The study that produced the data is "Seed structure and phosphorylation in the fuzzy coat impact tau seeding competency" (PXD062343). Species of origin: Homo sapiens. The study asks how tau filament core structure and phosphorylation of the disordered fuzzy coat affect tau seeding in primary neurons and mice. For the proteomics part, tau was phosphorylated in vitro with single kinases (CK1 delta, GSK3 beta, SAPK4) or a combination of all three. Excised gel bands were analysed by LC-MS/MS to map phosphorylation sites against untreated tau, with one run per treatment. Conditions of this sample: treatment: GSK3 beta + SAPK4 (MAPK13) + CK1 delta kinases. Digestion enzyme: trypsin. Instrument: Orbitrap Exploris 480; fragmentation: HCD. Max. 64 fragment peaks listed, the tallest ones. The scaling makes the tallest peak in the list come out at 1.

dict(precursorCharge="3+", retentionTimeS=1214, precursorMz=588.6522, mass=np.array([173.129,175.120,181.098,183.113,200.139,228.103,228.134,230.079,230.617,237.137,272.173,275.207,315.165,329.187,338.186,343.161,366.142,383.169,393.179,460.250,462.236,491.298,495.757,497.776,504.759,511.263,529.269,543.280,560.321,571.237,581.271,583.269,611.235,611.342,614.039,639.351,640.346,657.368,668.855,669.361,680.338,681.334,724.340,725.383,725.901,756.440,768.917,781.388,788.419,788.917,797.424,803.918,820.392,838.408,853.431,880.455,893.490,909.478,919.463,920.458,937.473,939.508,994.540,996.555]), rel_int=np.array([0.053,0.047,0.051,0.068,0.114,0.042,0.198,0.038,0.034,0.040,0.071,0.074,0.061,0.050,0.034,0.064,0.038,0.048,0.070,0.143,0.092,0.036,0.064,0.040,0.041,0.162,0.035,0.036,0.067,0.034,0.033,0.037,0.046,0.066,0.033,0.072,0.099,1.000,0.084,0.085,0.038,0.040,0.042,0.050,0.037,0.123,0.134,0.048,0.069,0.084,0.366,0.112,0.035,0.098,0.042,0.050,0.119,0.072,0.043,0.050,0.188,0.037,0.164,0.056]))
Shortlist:
* [Carbamidomethyl]-IGSLDNITHVPGGGNKK - 0.80
Observed mass: 1762.935 Da
Fragment ions:
* 657.368 = y(7)
* 797.424 = y(16)++
* 228.134 = b(2)
* 994.540 = y(10)
* 511.263 = internal-PGGGNK
* 768.917 = y(15)++
* 756.440 = y(8)
* 893.490 = y(9)
* 200.139 = a(2)
* 640.346 = y(7)-NH3
* 669.361 = y(13)++ 13C
* 668.855 = y(13)++
* 788.917 = y(16)-NH3++
* 275.207 = y(2)
* 788.419 = y(16)-H2O++
* 560.321 = y(6)
* 611.342 = y(12)++
* 495.757 = b(9)-H2O++
* 343.161 = internal-LDN
* 315.165 = b(3)
* 725.383 = y(14)++
* 329.187 = y(7)++
* 383.169 = internal-PGGGN
* 853.431 = b(8)-H2O
* 504.759 = b(9)++
* 497.776 = y(10)++
* 237.137 = internal-HV
* 230.079 = internal-DN
* 543.280 = b(5)